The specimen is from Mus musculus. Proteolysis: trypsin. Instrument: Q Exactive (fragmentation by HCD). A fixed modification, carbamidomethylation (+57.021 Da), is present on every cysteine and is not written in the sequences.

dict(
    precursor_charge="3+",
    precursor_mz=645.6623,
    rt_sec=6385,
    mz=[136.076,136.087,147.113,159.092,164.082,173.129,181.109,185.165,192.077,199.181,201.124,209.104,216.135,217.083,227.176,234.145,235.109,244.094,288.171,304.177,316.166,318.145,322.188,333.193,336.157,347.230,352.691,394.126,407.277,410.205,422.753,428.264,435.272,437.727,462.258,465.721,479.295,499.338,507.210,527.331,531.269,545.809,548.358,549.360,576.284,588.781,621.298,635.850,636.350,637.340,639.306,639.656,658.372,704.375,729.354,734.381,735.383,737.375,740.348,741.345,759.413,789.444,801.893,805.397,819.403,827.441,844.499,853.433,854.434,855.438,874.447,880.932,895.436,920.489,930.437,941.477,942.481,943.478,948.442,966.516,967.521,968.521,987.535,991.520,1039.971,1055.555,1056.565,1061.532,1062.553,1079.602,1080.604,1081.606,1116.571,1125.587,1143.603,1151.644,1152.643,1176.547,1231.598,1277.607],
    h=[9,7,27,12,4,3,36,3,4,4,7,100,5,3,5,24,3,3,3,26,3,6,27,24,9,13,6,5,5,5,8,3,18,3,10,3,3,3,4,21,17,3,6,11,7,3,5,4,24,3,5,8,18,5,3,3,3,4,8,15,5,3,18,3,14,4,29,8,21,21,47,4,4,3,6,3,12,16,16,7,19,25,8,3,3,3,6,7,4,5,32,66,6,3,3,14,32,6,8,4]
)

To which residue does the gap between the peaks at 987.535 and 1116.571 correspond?
The two peaks differ by 129.036; this matches glutamate (E), residue mass 129.043.

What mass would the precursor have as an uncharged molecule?
It is 1933.965 Da, since (m/z − 1.00728) × 3 gives that value.

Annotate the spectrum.
147.113 = y1; 333.193 = y2; 576.284 = y4; 704.375 = y5; 352.691 = y5^2+; 819.403 = y6; 410.205 = y6^2+; 948.442 = y7; 1061.532 = y8; 531.269 = y8^2+; 1176.547 = y9; 588.781 = y9^2+; 1277.607 = y10; 639.306 = y10^2+; 428.264 = b4; 527.331 = b5; 658.372 = b6; 759.413 = b7; 874.447 = b8; 437.727 = b8^2+; 987.535 = b9; 1116.571 = b10; 1231.598 = b11; 737.375 = b13^2+; 801.893 = b14^2+; 316.166 = y2-17; 930.437 = y7-18; 465.721 = y7-18^2+; 499.338 = a5; 639.656 = parent-18^3+; 159.092 = immonium W

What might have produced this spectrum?
  GRLTVMTDLEDKNEWK (99%)
Probably co-isolated: HALIIYDDLSK/2 at m/z 644.35, with 209.104 = b2; 234.145 = y2; 322.188 = b3; 347.230 = y3; 435.272 = b4; 462.258 = y4; 548.358 = b5; 740.348 = y6; 853.433 = y7; 941.477 = b8; 966.516 = y8; 1079.602 = y9